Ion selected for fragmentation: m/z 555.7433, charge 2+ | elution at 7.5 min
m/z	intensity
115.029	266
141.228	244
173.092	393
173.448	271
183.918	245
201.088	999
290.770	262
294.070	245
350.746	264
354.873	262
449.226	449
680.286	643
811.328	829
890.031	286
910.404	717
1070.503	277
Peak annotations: 173.092 a2; 201.088 b2; 680.286 y5; 811.328 y6; 910.404 y7
Top candidate: AEVMEEC(+71.04)TK (prob. 35%); another sequence or form (prob. 65%)

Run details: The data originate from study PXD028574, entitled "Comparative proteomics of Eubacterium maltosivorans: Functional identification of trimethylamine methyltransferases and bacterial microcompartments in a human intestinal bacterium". Taxonomy: Eubacterium maltosivorans. The sample: material: cells; medium: basal medium with 2.5 g/L peptone and 2.5 g/L yeast extract; time: late exponential phase. Cleavage enzyme: trypsin. Peptides were fragmented with HCD and the spectra were recorded on Orbitrap Exploris 480.